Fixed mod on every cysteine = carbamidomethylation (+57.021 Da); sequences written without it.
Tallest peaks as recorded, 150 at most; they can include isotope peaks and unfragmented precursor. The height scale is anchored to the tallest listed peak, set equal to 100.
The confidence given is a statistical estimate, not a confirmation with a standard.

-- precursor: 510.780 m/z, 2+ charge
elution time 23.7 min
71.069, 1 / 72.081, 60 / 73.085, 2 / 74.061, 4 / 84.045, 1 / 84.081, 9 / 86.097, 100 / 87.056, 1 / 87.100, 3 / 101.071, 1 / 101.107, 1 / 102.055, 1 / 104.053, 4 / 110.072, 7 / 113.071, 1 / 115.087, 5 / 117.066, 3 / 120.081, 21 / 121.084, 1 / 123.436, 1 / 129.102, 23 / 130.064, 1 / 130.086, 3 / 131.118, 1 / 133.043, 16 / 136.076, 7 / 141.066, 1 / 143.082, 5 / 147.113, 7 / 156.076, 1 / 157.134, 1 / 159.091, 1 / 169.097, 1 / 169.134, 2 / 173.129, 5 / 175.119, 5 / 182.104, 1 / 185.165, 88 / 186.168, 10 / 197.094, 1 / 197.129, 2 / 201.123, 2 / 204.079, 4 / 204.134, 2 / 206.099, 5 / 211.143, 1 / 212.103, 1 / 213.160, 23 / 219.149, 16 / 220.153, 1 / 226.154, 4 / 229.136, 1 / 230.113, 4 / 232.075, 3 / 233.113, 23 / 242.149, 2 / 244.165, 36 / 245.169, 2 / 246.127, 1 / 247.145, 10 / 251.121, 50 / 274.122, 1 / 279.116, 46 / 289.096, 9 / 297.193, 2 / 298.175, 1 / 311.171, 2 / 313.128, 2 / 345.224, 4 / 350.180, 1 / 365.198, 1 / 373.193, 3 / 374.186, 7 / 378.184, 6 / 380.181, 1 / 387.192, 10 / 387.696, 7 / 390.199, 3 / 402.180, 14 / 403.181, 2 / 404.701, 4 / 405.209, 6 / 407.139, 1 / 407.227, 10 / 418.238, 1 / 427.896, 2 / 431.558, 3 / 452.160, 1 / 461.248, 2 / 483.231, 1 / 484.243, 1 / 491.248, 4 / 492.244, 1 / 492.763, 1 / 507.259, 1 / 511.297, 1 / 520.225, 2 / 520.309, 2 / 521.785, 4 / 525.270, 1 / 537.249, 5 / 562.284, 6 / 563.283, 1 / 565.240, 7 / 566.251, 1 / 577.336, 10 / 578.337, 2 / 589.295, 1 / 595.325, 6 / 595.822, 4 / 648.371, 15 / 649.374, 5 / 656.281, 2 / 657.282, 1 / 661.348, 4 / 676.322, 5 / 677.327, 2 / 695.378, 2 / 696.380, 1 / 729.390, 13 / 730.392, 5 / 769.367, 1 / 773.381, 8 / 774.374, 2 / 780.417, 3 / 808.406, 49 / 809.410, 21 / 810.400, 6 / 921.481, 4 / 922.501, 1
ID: VICAGLYPK, probability 99%
Chemical formula: C47H77N11O12S | Calculated mass: 1019.5474 Da | Species: Homo sapiens | Order taken from the database: none
Ions assigned: 72.08: V immonium, 73.09: V immonium iso1, 84.08: K-NH3 immonium, 86.10: L/I immonium, 87.10: L/I immonium iso1, 101.11: K immonium, 129.10: y1-H2O, 130.09: y1-NH3, 133.04: C(cam) immonium, 136.08: Y immonium, 147.11: y1, 185.17: a2, 186.17: a2 iso1, 204.08: internal CA-CO, 213.16: b2, 226.15: y2-H2O, 232.08: internal CA, 242.15: internal AGL, 244.17: y2, 245.17: y2 iso1, 246.13: internal IC-CO, 274.12: internal IC, 289.10: internal CAG, 373.19: b3, 390.20: y3-NH3, 402.18: internal ICAG, 403.18: internal ICAG iso1, 404.70: y7++, 407.23: y3, 461.25: y8++, 483.23: b5-H2O, 520.31: y4, 577.34: y5, 578.34: y5 iso1, 648.37: y6, 649.37: y6 iso1, 808.41: y7, 809.41: y7 iso1, 921.48: y8

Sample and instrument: Material from Homo sapiens was analysed. Sample details: run type: fraction series; strain: MHCC97H; material: cells; health: hepatocellular carcinoma; method: Q Exactive, data-dependent LC-MS/MS; fraction: fraction 10. How were the ions fragmented? By HCD.